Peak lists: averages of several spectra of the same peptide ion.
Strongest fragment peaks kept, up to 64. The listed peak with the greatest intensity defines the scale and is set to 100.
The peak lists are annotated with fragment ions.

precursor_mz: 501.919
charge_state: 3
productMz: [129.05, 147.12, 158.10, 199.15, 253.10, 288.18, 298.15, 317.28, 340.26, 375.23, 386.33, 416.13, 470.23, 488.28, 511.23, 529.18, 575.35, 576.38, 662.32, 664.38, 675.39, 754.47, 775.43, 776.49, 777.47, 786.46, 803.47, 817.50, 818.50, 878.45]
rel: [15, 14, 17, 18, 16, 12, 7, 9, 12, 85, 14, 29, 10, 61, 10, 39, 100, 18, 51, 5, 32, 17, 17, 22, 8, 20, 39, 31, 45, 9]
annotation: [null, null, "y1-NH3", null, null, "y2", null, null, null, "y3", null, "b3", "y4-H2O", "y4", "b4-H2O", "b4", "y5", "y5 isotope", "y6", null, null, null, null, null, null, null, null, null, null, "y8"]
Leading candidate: YN(+0.98)HIPDTSSLSIR
Assignment confidence: 99%
Modifications: deamidation on N2
Chemical formula: C65H102N18O23
Calculated monoisotopic mass: 1502.7365 Da
Source protein: Intermembrane phospholipid transport system binding protein MlaD (mlaD, P64604)
Organism: Escherichia coli

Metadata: organism=Escherichia coli. Note that fragmentation was by HCD. Fragment masses are of low resolution, good to about 0.5 m/z.